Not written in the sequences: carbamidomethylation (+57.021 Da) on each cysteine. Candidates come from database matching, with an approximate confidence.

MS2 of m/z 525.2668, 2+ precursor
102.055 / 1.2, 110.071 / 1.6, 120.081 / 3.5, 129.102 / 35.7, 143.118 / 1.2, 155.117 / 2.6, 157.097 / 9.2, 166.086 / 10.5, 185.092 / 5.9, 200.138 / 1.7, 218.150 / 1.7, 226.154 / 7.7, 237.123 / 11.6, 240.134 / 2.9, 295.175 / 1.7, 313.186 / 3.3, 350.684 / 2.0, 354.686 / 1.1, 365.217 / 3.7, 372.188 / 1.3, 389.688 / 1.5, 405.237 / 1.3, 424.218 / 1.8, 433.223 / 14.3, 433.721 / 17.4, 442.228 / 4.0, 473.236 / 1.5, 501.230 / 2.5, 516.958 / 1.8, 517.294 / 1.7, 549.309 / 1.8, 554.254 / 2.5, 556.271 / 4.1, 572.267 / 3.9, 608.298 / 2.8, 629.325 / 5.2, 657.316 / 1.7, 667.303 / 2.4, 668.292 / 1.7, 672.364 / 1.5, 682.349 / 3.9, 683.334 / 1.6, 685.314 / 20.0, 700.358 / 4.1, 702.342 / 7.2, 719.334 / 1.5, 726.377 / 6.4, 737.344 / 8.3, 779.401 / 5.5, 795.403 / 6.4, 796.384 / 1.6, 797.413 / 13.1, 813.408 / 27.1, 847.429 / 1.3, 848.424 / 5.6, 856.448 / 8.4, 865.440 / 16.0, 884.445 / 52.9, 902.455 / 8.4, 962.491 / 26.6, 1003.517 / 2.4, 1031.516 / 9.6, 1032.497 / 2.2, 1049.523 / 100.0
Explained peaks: imm. E (102.055) | imm. F (120.081) | a2 (157.097) | y1 (166.086) | b2 (185.092) | internal KA (200.138) | internal PK (226.154) | y2 (237.123) | b3-18 (295.175) | b3 (313.186) | y3 (365.217) | internal KEN (372.188) | b4-18 (424.218) | y7^2 (433.223) | b8-18^2 (433.721) | b4 (442.228) | y8-17^2 (473.236) | internal KENE (501.230) | b5 (556.271) | y5 (608.298) | a6 (657.316) | b6-18 (667.303) | b6-17 (668.292) | b6 (685.314) | y6-18 (719.334) | internal PKENEK (726.377) | y6 (737.344) | b7-18 (795.403) | b7-17 (796.384) | b7 (813.408) | y7-18 (847.429) | a8 (856.448) | y7 (865.440) | b8 (884.445) | y8 (962.491) | precursor (1049.523)
Assignment: SPKENEKAF
Estimated confidence: almost certain, 99%
Mods: none; Molecular formula: C46H72N12O16; Theoretical neutral mass: 1048.5189 Da; Mass error: +0.1 ppm; Cleavages seen: 8 of 8; Protein match: Serine-rich coiled-coil domain-containing protein 2 (CCSER2, Q9H7U1); Precursor neutral mass: 1048.519 Da; Order not fixed by the main ion series: none

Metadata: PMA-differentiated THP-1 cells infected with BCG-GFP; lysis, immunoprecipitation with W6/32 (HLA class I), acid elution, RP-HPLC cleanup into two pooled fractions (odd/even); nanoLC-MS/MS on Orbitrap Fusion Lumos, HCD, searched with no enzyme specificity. Experimental condition: organism: Homo sapiens infected with Mycobacterium bovis BCG; strain: THP-1; material: macrophage-like cells (PMA-differentiated); treatment: infection with BCG-GFP; extract: HLA class I-bound peptides (W6/32 immunoprecipitation); fraction: pooled even HPLC fractions. Measurement was carried out with no protease digestion. The mass spectrometer used for acquisition was Orbitrap Fusion Lumos.